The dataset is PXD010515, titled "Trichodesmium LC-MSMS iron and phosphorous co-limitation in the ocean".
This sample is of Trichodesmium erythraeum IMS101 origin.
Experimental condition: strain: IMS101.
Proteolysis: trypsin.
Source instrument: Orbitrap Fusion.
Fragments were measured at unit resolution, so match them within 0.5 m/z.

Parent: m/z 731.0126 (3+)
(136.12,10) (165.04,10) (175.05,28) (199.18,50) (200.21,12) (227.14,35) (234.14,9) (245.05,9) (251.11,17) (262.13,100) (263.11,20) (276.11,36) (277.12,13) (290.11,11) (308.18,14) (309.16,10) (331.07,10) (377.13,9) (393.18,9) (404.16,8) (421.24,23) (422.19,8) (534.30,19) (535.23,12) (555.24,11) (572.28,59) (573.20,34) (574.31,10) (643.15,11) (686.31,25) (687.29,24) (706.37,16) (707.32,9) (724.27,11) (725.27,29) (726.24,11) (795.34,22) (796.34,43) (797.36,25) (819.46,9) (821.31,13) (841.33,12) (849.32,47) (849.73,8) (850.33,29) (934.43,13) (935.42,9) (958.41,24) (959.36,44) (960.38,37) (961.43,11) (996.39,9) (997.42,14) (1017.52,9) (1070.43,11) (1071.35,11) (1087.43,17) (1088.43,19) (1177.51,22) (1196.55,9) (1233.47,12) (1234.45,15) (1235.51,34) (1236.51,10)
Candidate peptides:
1. LHGILN[Deamidated]GIDM[Oxidation]NFYNPANDR: 0.95
Theoretical neutral mass: 2190.0164 Da | Share of listed intensity explained: 31% | Cleavages seen: 14 of 18 | Order taken from the database: L1-H2, N6-G7, M10-N11, P15-A16
Interpreted peaks:
ion	m/z
y_1 +R	175.05
y_2 +D	290.11
y_3 +N	404.16
y_5 +PA	572.28
y_6 +N	686.31
y_7 +Y	849.32
y_8 +F	996.39
b_2 +LH	251.11
b_3 +G	308.18
b_4 +I	421.24
b_5 +L	534.30
b_7 +N[Deamidated]G	706.37
b_8 +I	819.46
b_9 +D	934.43
y_5-NH3	555.24
b_11-H2O	1177.51
parent-H2O+++	725.27
imm(Y)	136.12
b_4 isotope	422.19
b_7 isotope	707.32
b_9 isotope	935.42